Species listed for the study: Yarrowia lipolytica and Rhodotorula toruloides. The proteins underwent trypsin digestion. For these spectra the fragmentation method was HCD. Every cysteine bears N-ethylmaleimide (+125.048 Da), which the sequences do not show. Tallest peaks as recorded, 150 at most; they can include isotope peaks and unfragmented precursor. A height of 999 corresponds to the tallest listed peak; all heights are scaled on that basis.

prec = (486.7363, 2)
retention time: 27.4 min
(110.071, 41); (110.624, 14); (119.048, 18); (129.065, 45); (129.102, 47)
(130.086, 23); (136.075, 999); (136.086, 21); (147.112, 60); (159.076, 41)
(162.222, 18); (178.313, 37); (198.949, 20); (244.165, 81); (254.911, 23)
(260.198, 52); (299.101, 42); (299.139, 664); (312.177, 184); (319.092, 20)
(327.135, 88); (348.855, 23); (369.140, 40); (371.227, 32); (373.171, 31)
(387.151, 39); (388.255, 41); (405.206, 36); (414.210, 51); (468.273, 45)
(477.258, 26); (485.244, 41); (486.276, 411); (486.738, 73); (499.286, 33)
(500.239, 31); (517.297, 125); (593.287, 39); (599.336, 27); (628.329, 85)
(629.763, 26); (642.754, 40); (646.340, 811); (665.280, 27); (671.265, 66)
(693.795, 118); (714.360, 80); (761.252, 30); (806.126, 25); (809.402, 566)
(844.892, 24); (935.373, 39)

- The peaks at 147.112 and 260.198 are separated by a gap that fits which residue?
  A gap of 113.086 fits leucine or isoleucine (L/I), residue mass 113.084.

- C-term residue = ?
  K (lysine).

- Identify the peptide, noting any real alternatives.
  * YYEEQLK (99%)

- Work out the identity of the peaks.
  129.102 y1-H2O, 130.086 y1-NH3, 136.075 imm. Y, 147.112 y1, 260.198 y2, 299.139 a2, 327.135 b2, 369.140 EEQ-H2O internal, 371.227 y3-NH3, 387.151 EEQ internal, 388.255 y3, 405.206 y6++, 486.738 precursor++, 499.286 y4-H2O, 517.297 y4, 628.329 y5-H2O, 646.340 y5, 809.402 y6

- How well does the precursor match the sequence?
  Computed m/z 486.7373, giving -2.0 ppm error.